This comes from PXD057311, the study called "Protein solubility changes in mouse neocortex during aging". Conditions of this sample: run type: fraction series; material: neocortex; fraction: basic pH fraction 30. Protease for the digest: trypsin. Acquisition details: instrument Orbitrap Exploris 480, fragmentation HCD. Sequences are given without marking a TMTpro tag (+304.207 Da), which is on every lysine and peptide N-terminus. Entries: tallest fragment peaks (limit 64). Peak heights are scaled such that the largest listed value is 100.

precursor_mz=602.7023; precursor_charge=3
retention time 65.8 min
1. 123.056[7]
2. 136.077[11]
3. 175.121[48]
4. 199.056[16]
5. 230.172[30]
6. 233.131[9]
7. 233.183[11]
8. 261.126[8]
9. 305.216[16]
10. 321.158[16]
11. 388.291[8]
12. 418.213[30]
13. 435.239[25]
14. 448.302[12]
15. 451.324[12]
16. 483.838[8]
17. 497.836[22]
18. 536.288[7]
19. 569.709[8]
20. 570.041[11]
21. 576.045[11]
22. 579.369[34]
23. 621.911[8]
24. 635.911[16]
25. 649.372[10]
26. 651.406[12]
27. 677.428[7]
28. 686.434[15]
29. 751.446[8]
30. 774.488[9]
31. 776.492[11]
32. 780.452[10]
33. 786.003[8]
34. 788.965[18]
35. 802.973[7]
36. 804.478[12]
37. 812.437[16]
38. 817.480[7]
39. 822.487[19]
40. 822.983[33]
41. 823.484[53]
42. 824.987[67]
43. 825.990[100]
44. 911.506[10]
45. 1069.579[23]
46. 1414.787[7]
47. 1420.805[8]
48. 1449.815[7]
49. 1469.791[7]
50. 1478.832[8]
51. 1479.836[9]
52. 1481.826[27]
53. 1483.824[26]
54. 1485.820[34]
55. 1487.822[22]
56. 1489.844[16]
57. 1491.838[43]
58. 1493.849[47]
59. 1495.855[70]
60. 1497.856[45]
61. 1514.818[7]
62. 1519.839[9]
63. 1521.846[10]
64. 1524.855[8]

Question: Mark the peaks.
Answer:
imm(Y) 136.077
y1 175.121
cleaved tag 305.216
y2-NH3 321.158
y3-NH3 418.213
y3 435.239
b3²⁺ 448.302
b4²⁺ 497.836
y4 536.288
b5²⁺ 579.369
b6²⁺ 635.911
y5 649.372
b7-H2O²⁺ 677.428
b7²⁺ 686.434
y6 812.437
y7 911.506
y9 1069.579

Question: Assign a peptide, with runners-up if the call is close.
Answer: KGTVYLTPYR
Conf.: firm
Also possible: none close

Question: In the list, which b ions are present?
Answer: b3, b4, b5, b6 and b7.

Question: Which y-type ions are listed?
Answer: y1, y3, y4, y5, y6, y7 and y9.

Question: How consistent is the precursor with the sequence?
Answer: The m/z should be 602.6972 in theory, so the error is +8.5 ppm.

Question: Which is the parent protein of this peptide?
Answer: WW domain-binding protein 2 (Wbp2, P97765), residues 47 to 56.